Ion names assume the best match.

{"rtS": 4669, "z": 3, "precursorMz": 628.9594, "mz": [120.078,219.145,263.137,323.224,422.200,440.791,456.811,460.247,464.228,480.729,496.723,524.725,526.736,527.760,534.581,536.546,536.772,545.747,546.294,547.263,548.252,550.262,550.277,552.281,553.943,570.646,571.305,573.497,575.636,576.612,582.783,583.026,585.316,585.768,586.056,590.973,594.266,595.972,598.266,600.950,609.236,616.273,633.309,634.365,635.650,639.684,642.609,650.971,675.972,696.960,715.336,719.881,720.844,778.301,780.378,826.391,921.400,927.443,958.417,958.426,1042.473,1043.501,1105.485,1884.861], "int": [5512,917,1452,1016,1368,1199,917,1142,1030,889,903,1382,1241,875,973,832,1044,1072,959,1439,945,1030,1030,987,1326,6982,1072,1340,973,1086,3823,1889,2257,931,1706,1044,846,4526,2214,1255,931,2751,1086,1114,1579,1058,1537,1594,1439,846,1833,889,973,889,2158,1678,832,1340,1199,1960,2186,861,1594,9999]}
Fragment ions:
633.309 → y5
780.378 → y6
927.443 → y7
464.228 → y7(2+)
1042.473 → y8
585.768 → y9(2+)
616.273 → b5
715.336 → b6
422.200 → b7(2+)
958.426 → b8
1105.485 → b9
598.266 → b5-18
1884.861 → prec
120.078 → immonium F
Sequence: THETFVQDFFEDLEK, 90%
Calculated monoisotopic mass: 1883.8578 Da; Explained intensity: 34%

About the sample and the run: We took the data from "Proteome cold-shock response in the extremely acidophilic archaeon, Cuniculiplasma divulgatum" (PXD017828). Organism: Cuniculiplasma divulgatum. The sample: strain: S5 (JCM 30642T); material: cells; medium: modified DSMZ medium 88. Digest: trypsin.